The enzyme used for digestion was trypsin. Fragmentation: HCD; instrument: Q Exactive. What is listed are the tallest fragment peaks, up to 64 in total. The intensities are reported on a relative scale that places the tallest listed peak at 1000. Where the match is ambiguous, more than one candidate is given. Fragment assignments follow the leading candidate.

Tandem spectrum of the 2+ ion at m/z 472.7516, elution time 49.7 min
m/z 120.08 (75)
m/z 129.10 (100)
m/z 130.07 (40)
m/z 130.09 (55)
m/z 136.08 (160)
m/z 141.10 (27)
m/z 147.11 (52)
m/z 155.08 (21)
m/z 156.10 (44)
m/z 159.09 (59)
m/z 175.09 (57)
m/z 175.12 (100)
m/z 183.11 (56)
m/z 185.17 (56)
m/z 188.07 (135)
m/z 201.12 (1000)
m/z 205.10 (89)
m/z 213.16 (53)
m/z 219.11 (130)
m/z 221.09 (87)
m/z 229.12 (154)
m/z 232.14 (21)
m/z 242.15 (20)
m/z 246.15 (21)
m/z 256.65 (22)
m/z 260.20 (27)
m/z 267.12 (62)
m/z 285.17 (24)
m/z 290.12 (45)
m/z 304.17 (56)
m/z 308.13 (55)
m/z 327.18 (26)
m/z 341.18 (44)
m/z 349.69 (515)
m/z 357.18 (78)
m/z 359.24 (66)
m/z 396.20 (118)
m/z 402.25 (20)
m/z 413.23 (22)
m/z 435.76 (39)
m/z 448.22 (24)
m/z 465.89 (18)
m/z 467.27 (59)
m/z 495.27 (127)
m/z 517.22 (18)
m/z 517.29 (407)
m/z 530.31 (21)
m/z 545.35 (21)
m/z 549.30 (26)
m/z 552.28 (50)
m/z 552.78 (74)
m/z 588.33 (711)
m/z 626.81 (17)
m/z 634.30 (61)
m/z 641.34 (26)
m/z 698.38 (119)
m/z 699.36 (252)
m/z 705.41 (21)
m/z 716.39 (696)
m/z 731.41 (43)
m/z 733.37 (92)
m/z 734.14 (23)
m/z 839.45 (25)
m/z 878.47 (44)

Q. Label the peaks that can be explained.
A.
m/z 205.10: y1
m/z 304.17: y2
m/z 517.29: y4
m/z 588.33: y5
m/z 716.39: y6
m/z 229.12: b2
m/z 357.18: b3
m/z 641.34: b6
m/z 699.36: y6-NH3
m/z 201.12: a2
m/z 242.15: internal IQ
m/z 285.17: internal AGR
m/z 413.23: internal QAGR
m/z 159.09: immonium W

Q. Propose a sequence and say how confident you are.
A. DIQAGRVW (near certain)

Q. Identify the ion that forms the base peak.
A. m/z 201.12 is a2: the first 2 residues (DI), charge 1+, minus CO.

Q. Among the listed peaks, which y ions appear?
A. y1, y2, y4, y5 and y6.

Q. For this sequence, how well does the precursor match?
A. By calculation the m/z is 472.7511, which means an error of +1.1 ppm.

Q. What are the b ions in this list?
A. b2, b3 and b6.